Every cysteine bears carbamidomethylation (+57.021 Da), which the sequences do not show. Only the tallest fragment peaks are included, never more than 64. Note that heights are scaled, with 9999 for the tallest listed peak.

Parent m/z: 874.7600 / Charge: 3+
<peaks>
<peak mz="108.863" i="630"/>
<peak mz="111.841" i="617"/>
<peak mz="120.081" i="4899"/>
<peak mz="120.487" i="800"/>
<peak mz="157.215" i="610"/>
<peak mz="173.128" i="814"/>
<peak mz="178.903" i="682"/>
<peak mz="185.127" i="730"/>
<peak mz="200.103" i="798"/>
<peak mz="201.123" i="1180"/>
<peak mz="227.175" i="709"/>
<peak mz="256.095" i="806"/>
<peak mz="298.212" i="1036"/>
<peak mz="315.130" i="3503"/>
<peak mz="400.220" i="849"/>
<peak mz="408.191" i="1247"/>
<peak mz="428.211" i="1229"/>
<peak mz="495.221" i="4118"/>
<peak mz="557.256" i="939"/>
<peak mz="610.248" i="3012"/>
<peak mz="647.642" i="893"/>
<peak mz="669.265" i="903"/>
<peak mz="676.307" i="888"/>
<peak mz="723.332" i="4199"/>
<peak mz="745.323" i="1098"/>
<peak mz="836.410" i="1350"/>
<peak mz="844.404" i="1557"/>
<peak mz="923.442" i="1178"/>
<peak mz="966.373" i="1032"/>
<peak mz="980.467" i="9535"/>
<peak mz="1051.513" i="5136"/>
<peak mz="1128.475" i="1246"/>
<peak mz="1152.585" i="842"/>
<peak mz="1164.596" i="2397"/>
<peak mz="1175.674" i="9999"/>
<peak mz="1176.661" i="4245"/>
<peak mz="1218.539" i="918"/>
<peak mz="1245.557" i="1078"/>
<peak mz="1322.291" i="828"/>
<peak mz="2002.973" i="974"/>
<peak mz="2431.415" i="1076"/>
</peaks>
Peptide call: AQDIEAGDGTTSVVIIAGSLLDSCTK via the M+1 peak
Reliability: 90%
Could also be: n/a
Elemental formula: C109H185N29O43S
Monoisotopic mass: 2620.2902 Da
From protein: T-complex protein 1 subunit delta (CCT4, P50991)
Taxon: Homo sapiens
Measured neutral mass: 2621.258 Da (M+1 peak)
Ion assignments: [(173.128, "int(SL-CO)"), (185.127, "int(IA)"), (200.103, "b2"), (201.123, "int(SL)"), (227.175, "int(II)"), (298.212, "int(IIA)"), (315.130, "b3"), (400.220, "a4"), (408.191, "y3"), (428.211, "b4"), (495.221, "y4"), (557.256, "b5"), (610.248, "y5"), (723.332, "y6"), (836.410, "y7"), (923.442, "y8"), (980.467, "y9"), (1051.513, "y10"), (1128.475, "b12-H2O"), (1164.596, "y11"), (1245.557, "b13")]

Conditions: The biological source of the sample is Homo sapiens. enzyme=trypsin. The technique used to fragment the peptides was HCD.